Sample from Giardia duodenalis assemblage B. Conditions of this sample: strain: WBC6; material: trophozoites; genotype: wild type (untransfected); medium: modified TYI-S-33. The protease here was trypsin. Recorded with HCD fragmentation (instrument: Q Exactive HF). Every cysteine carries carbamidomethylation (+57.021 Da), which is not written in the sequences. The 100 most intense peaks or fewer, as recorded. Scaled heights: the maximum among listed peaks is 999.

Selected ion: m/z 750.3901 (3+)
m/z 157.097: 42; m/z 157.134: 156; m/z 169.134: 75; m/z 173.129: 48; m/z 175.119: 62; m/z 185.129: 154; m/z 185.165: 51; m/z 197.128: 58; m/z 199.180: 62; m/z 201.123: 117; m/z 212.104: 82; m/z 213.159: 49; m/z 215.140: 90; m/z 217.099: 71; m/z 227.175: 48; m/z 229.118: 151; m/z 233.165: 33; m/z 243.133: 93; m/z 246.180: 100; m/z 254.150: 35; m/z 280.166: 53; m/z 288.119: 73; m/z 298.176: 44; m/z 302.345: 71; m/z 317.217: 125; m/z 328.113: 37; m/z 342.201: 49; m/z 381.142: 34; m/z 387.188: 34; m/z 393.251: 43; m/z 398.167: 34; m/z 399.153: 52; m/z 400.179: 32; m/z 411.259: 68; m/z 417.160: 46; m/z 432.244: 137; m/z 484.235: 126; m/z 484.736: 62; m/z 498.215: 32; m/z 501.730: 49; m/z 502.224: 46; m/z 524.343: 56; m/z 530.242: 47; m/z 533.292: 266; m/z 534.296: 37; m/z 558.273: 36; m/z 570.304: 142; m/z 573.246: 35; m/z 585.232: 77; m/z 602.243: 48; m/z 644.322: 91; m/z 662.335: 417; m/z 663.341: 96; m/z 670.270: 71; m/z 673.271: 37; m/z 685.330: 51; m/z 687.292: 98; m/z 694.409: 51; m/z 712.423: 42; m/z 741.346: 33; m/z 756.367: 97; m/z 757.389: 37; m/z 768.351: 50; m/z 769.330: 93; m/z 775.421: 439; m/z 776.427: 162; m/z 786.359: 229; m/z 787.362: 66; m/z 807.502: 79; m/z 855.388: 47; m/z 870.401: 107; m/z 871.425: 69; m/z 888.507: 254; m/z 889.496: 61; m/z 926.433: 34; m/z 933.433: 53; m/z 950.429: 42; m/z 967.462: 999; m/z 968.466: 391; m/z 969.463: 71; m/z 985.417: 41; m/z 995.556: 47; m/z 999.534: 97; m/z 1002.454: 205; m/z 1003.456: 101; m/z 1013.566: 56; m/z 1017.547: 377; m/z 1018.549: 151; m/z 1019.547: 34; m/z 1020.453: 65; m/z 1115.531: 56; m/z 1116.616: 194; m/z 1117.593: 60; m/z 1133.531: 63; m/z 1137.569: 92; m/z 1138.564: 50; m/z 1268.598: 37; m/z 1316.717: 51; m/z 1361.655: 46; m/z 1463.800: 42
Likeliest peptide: LASDDANVFSLVELLETDAVK
ID confidence: very high, 99%
Close rivals: none
Formula: C99H161N23O36; Calculated mass: 2248.1475 Da; Mass error: +0.4 ppm; Matched intensity: 57%; Cleavages seen: 17 of 20; Stretches of unproven order: L1-A2, S3-D4, V20-K21
Interpreted peaks:
157.134,a_2
173.129,int. SL-CO
185.129,b_2
185.165,int. LV-CO
199.180,int. LL-CO
201.123,int. SL
213.159,int. LV
215.140,int. EL-CO
227.175,int. LL
229.118,int. VE
243.133,int. EL
246.180,y_2
254.150,b_3-H2O
288.119,int. TDA
317.217,y_3
342.201,int. LVE
387.188,b_4
417.160,int. ETDA
432.244,y_4
502.224,b_5
533.292,y_5
534.296,y_5 M+1
573.246,b_6
644.322,y_6-H2O
662.335,y_6
663.341,y_6 M+1
670.270,b_7-NH3
687.292,b_7
768.351,b_8-H2O
769.330,b_8-NH3
775.421,y_7
776.427,y_7 M+1
786.359,b_8
787.362,b_8 M+1
888.507,y_8
933.433,b_9
999.534,y_9-H2O
1002.454,b_10-H2O
1003.456,b_10-H2O M+1
1017.547,y_9
1018.549,y_9 M+1
1019.547,y_9 M+2
1020.453,b_10
1115.531,b_11-H2O
1116.616,y_10
1133.531,b_11
1316.717,y_12
1361.655,b_13
1463.800,y_13
Likely co-fragmented peptide: GVPVTIITSLMGIPNADFTFR (3+, m/z 750.40): b_2 157.097, y_1 175.119, y_4 570.304, y_5 685.330, y_6 756.367, y_8 967.462, y_10 1137.569